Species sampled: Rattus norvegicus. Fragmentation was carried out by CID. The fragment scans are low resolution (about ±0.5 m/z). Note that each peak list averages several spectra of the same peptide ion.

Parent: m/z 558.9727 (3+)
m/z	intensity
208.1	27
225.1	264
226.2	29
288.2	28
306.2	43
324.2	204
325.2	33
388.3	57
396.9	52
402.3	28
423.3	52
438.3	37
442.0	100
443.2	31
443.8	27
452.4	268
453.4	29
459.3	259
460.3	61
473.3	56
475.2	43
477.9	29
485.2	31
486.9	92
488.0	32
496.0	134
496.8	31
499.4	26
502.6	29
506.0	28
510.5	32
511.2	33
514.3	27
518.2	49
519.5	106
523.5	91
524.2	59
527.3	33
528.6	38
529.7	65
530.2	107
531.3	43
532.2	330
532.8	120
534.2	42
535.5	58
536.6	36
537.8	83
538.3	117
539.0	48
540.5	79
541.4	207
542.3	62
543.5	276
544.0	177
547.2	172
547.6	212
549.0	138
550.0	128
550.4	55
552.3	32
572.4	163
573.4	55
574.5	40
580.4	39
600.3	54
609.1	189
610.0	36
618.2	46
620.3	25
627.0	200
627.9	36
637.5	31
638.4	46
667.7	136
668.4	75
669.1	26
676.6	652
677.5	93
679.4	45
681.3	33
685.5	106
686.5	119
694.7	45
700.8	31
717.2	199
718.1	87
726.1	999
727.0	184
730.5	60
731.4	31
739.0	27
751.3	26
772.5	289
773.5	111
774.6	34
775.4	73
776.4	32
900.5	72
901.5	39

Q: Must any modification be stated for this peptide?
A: No, none.

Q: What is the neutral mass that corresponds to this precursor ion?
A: A neutral mass of 1673.896 Da follows from (m/z − 1.00728) × 3.

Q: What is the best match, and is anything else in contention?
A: SHVVSQHQSLLGNIR
P(correct): 99%
Next best: -

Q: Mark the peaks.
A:
b2: 225.1
y2: 288.2
b3-H2O: 306.2
b3: 324.2
y3: 402.3
b4: 423.3
b8(2+): 452.4
y4: 459.3
y4 iso1: 460.3
b9-H2O(2+): 486.9
b9(2+): 496.0
y9(2+): 519.5
y14(3+): 530.2
b10-H2O(2+): 543.5
y5: 572.4
y5 iso1: 573.4
b11(2+): 609.1
b6-H2O: 620.3
y11(2+): 627.0
b6: 638.4
y12(2+): 676.6
y6: 685.5
y13(2+): 726.1
y7: 772.5
y7 iso1: 773.5
b7: 775.4
b7 iso1: 776.4
y8: 900.5
y8 iso1: 901.5

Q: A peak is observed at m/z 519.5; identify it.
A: The ion observed at m/z 519.5 is y9(2+). It represents the last 9 residues (HQSLLGNIR), charge 2+.

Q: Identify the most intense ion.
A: m/z: 726.1 | Ion: y13(2+) | Description: the last 13 residues (VVSQHQSLLGNIR), charge 2+

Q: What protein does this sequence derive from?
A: ATP synthase F(1) complex subunit alpha, mitochondrial (Atp5f1a, P15999), residues 513 to 527.

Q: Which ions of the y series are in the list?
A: y2, y3, y4, y5, y6, y7, y8, y9, y11, y12, y13 and y14.